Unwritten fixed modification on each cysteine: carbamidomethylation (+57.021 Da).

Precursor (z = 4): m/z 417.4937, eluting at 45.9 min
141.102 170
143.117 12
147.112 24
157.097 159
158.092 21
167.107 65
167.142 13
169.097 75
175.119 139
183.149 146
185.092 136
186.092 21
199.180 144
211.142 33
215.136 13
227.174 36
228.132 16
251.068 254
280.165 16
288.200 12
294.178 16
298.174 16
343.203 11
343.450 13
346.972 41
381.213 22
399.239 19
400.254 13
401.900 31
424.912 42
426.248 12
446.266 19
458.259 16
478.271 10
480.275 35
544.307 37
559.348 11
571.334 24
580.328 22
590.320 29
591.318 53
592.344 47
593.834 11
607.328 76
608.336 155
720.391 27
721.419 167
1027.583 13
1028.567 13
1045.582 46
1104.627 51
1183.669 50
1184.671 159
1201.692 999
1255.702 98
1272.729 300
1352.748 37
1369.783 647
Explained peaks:
175.119	y1 +R
426.248	y6(2+)
1104.627	y8 +PR
1201.692	y9 +P
1272.729	y10 +A
424.912	y10(3+)
1369.783	y11 +P
343.203	y11(4+)
185.092	b2 +SP
298.174	b3 +L
158.092	y1-17
544.307	y8-17(2+)
1184.671	y9-17
1255.702	y10-17
1352.748	y11-17
280.165	b3-18
157.097	a2
141.102	PA-28 internal
169.097	PA internal
183.149	PL-28 internal
211.142	PL internal
343.450	y11(4+) M+1
Proposed peptide: SPLPAPPRPFLYRR
Posterior probability: 99%
PTMs: none
Precursor mass error: -0.6 ppm
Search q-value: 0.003
Protein: Isoform 2 of Synaptopodin (SYNPO, Q8N3V7-2)
Position in protein: 840-853
Protein's organism: Homo sapiens
Stretches of unproven order: S1-P2, P7-R8, P9-R13

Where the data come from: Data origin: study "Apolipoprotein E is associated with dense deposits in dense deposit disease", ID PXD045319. Sampled organism(s): Homo sapiens. Experimental condition: material: laser-microdissected glomeruli (FFPE kidney biopsy); clinical group: C3 glomerulonephritis. For digestion, trypsin was used.